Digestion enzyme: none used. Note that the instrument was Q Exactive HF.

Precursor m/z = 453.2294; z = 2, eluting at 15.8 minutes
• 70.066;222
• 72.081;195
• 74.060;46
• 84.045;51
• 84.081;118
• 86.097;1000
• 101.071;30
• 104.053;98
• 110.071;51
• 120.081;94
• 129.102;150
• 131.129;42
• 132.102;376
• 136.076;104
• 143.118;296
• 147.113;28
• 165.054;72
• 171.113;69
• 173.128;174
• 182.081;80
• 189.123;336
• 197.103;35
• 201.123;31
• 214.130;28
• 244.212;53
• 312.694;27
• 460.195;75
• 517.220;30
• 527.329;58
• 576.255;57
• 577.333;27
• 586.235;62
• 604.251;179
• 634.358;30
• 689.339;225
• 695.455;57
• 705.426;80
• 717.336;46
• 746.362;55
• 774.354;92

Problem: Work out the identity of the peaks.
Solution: 132.102 -> y1, 189.123 -> y2, 214.130 -> b2, 460.195 -> b4, 517.220 -> b5, 604.251 -> b6, 717.336 -> b7, 774.354 -> b8, 171.113 -> y2-H2O, 197.103 -> b2-NH3, 586.235 -> b6-H2O, 576.255 -> a6, 689.339 -> a7, 746.362 -> a8, 173.128 -> internal-SL-CO, 201.123 -> internal-SL, 86.097 -> immonium L/I, 104.053 -> immonium M

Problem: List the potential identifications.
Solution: GRMDGSLGL
Probability correct: 99%

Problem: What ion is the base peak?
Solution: The peak at m/z 86.097 comes from immonium L/I, that is, the immonium ion of leucine or isoleucine.

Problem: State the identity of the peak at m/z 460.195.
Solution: m/z 460.195 = b4; the first 4 residues (GRMD), charge 1+.

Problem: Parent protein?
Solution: Probable E3 ubiquitin-protein ligase HERC1 (HERC1, Q15751), residues 3553 to 3561.